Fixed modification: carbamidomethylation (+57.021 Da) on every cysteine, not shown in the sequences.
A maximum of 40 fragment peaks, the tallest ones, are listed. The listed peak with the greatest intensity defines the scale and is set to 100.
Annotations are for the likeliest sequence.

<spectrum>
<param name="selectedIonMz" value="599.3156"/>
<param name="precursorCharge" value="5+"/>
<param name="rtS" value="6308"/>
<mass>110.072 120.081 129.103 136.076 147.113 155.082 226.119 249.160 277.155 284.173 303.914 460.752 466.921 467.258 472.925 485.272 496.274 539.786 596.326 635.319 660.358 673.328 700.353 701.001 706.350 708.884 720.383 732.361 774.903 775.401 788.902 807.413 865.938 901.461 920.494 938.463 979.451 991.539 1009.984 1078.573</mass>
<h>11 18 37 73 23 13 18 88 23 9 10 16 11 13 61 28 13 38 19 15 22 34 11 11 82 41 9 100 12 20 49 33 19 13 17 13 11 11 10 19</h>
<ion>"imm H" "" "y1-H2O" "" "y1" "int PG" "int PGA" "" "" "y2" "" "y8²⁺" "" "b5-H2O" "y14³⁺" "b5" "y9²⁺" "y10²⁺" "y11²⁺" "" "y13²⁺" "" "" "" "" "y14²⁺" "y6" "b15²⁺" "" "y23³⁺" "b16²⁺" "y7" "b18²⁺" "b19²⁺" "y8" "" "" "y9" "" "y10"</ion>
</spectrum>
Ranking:
1) KVADALAS[Formyl]AAGHLDDLPGALSALSDLHAHK | very weak

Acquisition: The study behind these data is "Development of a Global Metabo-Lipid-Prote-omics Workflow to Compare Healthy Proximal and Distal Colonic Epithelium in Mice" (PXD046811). The sample analysed here came from Mus musculus. The proteins had been digested by trypsin. MS/MS on Q Exactive HF-X, fragmentation by HCD.